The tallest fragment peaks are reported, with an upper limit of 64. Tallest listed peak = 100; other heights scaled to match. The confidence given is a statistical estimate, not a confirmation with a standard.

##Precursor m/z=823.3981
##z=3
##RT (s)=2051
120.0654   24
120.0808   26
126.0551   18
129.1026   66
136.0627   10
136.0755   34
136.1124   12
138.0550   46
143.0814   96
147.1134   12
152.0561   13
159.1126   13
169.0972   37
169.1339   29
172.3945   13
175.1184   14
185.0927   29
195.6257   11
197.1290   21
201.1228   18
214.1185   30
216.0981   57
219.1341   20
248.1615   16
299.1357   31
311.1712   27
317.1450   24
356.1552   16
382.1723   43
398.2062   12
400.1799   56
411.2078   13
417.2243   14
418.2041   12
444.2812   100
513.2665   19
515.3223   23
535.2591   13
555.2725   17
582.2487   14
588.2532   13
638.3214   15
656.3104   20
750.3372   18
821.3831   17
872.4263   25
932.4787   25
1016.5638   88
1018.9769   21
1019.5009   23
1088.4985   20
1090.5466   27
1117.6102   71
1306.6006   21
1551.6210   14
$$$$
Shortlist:
1. AAAPVNSHSQAQSEASPRPEYAVT | very likely
PTMs: none; Calculated mass: 2467.1728 Da; Mass error: -0.1 ppm; Explained intensity: 22%; Bonds covered: 8 of 23; Measured neutral mass: 2467.172 Da; Peptide ends: one end was not made by the enzyme; Order not fixed by the main ion series: V5-S9, Q10-E14, A15-S16, P17-A22
Fragment assignments: y1 = 120.0654; imm(Y) = 136.0755; b2 = 143.0814; y2-H2O = 201.1228; b3 = 214.1185; y2 = 219.1341; b4 = 311.1712; int(PVNS) = 398.2062; b9^2 = 418.2041; int(PVNSH) = 535.2591; y8 = 932.4787; y10 = 1090.5466

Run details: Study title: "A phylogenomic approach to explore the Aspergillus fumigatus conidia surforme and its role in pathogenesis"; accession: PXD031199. Sample conditions: material: conidial surface peptides (trypsin shaving); medium: potato dextrose agar. Proteolysis: trypsin. Instrument | Q Exactive HF.